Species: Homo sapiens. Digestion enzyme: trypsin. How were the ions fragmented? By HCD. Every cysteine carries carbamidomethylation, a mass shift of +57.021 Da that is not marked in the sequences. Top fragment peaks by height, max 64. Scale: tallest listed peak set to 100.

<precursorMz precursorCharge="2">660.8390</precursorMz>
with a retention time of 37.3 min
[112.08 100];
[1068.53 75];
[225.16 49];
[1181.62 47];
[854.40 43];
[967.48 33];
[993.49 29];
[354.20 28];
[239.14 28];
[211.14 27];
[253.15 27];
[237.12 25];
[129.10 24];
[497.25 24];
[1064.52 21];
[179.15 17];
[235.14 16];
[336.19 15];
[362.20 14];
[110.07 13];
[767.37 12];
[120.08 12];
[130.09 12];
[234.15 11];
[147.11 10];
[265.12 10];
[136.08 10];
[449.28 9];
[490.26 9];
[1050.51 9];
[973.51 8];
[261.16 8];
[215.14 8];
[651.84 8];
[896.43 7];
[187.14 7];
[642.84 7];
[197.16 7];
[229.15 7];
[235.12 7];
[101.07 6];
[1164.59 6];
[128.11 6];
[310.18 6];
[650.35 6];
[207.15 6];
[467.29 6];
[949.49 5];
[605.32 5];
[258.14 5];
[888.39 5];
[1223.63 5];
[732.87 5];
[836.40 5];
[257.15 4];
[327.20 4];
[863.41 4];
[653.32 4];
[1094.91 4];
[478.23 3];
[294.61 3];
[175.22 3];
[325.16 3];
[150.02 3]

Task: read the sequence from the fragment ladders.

The precursor m/z of 660.8390 at charge 2+ translates to a neutral mass of 1319.663 Da.

y series, read from the C-terminus, starting from water plus a proton (19.018):
y1 147.11: +128.09 = K
y2 261.16: +114.05 = N
y3 362.20: +101.04 = T
y4 490.26: +128.06 = Q
y5 653.32: +163.06 = Y
y6 767.37: +114.05 = N
y7 854.40: +87.03 = S
y8 967.48: +113.08 = L/I
y9 1068.53: +101.05 = T
y10 1181.62: +113.09 = L/I
From the end of the y ladder to the whole peptide (MH+): 139.05 = P with the terminal +42.01

Stepping through the b ions from the N-terminus, beginning from a proton (1.007):
b(n) 253.15: +252.14 = a gap, not read here
b(n) 354.20: +101.05 = T
b(n) 467.29: +113.09 = L/I

So the match is [Acetyl]-PLTLSNYQTNK, and its mass works out to 1319.672 Da. The mass differences alone cannot distinguish L from I.

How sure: confident, 99%
Annotated peaks: 101.07 is Q immonium | 112.08 is a1 | 129.10 is y1-H2O | 130.09 is y1-NH3 | 136.08 is Y immonium | 147.11 is y1 | 187.14 is internal-LT-CO | 215.14 is internal-LT | 225.16 is a2 | 235.14 is b2-H2O | 253.15 is b2 | 261.16 is y2 | 336.19 is b3-H2O | 354.20 is b3 | 362.20 is y3 | 449.28 is b4-H2O | 467.29 is b4 | 478.23 is internal-LSNY | 490.26 is y4 | 650.35 is b6-H2O | 651.84 is precursor-H2O(2+) | 653.32 is y5 | 767.37 is y6 | 836.40 is y7-H2O | 854.40 is y7 | 967.48 is y8 | 1050.51 is y9-H2O | 1068.53 is y9 | 1164.59 is y10-NH3 | 1181.62 is y10